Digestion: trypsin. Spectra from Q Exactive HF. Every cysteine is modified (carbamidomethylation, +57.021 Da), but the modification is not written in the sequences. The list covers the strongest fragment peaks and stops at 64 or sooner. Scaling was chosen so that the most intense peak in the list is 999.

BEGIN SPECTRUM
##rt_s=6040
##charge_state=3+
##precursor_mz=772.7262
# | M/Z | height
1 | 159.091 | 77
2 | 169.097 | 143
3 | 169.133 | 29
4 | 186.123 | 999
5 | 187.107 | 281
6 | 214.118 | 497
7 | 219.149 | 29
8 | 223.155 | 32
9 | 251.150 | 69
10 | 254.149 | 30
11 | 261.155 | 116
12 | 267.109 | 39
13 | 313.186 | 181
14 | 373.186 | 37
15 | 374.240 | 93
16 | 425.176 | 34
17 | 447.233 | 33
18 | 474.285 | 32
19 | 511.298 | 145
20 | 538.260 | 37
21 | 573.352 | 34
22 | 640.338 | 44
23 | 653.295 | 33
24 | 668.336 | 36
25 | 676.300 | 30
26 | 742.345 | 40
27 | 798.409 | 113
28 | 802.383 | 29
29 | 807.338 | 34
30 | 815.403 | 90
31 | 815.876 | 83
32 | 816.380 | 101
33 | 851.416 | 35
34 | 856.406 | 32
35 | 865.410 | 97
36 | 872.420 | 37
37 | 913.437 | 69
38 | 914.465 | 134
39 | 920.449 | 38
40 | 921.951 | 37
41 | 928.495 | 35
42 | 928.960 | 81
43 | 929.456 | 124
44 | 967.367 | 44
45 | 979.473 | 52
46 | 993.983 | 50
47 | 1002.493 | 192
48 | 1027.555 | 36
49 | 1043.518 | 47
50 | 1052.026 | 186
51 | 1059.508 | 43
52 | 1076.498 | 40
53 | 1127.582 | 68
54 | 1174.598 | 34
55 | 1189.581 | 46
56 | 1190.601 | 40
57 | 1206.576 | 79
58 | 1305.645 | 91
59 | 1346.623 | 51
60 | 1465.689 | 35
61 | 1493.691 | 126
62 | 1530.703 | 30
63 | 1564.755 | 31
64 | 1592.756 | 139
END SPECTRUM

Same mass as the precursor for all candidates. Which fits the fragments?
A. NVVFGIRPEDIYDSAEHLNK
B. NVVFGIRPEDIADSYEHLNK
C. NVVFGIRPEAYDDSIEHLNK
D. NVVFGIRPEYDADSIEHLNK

Candidate A. A count of matched b and y ions gives 15 for A, 13 for B, 10 for C and 10 for D.

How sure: 99%
Assigned peaks:
- 186.123: a2
- 214.118: b2
- 1002.493: y17++
- 1052.026: y18++
- 313.186: b3
- 511.298: y4
- 929.456: y16++ isotope
- 261.155: y2
- 798.409: y7
- 374.240: y3
- 928.960: y16++
- 913.437: y8
- 251.150: HL internal
- 1127.582: b10
- 993.983: y17-NH3++
- 1043.518: y18-NH3++
- 1189.581: y10
- 640.338: y5
- 1076.498: y9
- 267.109: EH internal
- 920.449: y16-NH3++
- 425.176: SAEH internal
- 223.155: HL-CO internal
- 474.285: FGIR internal
- 1530.703: y13